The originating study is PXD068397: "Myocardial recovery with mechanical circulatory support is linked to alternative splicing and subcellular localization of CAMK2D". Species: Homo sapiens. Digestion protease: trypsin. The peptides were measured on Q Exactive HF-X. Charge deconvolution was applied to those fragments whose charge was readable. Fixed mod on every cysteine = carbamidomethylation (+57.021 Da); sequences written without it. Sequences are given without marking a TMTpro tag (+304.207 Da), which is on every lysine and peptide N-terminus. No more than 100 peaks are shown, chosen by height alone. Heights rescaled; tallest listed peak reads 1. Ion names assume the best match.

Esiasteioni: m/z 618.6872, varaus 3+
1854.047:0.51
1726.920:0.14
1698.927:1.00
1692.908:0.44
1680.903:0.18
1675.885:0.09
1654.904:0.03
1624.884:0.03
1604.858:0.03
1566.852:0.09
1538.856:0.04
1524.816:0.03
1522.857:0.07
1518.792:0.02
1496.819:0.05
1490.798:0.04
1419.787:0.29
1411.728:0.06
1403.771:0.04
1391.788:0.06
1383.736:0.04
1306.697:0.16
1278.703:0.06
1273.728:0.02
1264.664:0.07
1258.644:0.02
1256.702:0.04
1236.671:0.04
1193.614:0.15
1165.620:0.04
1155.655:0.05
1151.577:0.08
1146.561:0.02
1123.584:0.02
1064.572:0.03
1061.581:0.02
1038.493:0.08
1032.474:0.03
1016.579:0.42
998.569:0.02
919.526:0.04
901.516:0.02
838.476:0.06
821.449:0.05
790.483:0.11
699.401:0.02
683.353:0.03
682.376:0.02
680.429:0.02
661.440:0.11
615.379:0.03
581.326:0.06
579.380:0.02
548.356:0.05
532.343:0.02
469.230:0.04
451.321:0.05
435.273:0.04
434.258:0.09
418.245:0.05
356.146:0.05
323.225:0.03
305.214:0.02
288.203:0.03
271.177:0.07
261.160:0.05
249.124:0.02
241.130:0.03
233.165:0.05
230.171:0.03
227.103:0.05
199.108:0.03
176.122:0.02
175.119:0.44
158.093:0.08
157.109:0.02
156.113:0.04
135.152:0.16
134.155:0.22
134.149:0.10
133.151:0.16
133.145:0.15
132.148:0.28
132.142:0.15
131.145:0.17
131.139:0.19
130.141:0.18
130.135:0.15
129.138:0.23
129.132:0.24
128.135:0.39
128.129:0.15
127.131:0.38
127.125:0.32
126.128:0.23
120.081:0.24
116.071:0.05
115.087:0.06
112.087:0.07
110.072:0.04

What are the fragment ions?
175.12 y1 | 288.20 y2 | 435.27 y3 | 548.36 y4 | 661.44 y5 | 790.48 y6 | 919.53 y7 | 1016.58 y8 | 1273.73 y10 | 434.26 b1 | 581.33 b2 | 682.38 b3 | 838.48 b4 | 1064.57 b6 | 1193.61 b7 | 1306.70 b8 | 1419.79 b9 | 1566.85 b10 | 157.11 y1-H2O | 158.09 y1-NH3 | 271.18 y2-NH3 | 418.25 y3-NH3 | 901.52 y7-H2O | 998.57 y8-H2O | 1155.66 y9-NH3 | 1256.70 y10-NH3 | 1403.77 y11-NH3 | 821.45 b4-NH3 | 1165.62 a7 | 1278.70 a8 | 1391.79 a9 | 1538.86 a10 | 1854.05 prec | 356.15 int. PEE | 469.23 int. PEEI | 112.09 Imm-R-NH3 | 120.08 Imm-F | 305.21 intact tag | 126.13 tag reporter | 127.13 tag reporter | 127.13 tag reporter | 128.13 tag reporter | 128.14 tag reporter | 129.13 tag reporter | 129.14 tag reporter | 130.14 tag reporter | 130.14 tag reporter | 131.14 tag reporter | 131.15 tag reporter | 132.14 tag reporter | 132.15 tag reporter | 133.15 tag reporter | 133.15 tag reporter | 134.15 tag reporter | 134.16 tag reporter | 135.15 tag reporter | 176.12 y1+i

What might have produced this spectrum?
EFTRPEEIIFLR
Match confidence: 0.99

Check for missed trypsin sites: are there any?
None were missed.